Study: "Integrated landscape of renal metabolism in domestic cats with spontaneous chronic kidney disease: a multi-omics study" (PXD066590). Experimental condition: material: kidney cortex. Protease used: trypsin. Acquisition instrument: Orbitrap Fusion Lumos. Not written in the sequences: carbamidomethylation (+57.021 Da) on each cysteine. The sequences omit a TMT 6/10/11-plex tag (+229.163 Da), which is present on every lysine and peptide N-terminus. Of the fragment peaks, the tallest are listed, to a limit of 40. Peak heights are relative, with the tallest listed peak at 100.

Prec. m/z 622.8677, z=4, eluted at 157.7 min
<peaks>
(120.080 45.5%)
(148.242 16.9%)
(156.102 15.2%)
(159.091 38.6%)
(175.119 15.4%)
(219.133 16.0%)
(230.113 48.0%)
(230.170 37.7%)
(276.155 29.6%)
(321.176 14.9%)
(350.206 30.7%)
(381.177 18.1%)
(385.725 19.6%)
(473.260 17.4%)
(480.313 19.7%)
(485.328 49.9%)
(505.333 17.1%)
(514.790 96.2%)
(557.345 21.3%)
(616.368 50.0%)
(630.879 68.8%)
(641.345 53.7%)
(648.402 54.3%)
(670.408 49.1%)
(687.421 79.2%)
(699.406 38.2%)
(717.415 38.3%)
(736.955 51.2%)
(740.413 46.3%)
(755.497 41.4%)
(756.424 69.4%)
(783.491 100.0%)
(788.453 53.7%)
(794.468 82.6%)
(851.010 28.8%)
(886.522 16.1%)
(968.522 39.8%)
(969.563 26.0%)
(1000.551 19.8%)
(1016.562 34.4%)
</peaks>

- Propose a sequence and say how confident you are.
  #1 ALAMTALDVIFKPELLER [99%]

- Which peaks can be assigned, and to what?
  175.12 -> y1, 756.42 -> y6, 557.35 -> y7^2, 630.88 -> y8^2, 687.42 -> y9^2, 736.96 -> y10^2, 794.47 -> y11^2, 851.01 -> y12^2, 886.52 -> y13^2, 485.33 -> b3, 616.37 -> b4, 717.42 -> b5, 788.45 -> b6, 1016.56 -> b8, 699.41 -> b5-H2O, 505.33 -> internal-FK, 120.08 -> imm. F, 230.17 -> cleaved tag